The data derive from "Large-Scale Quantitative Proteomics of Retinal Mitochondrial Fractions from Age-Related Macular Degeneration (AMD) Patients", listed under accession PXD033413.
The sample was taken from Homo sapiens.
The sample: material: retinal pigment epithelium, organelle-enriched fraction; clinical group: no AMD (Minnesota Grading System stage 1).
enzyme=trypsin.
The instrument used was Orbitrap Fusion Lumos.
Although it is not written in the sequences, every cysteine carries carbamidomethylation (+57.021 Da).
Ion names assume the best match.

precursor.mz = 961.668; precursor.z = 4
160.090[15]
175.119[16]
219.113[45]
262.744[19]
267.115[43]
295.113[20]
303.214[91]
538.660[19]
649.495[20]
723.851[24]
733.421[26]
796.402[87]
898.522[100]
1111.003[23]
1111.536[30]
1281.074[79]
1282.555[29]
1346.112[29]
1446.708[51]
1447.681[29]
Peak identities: 175.119 y1; 267.115 a2; 295.113 b2; 303.214 y2; 723.851 y13++; 796.402 y7; 1111.536 y10; 1281.074 y22++; 1446.708 y13
Likeliest peptide: YMGTESQGSAAAEPEDDSFHWTPHTSVEPGHSDKR, probability 0.60; none of these, probability 0.40
Precursor neutral mass: 3842.643 Da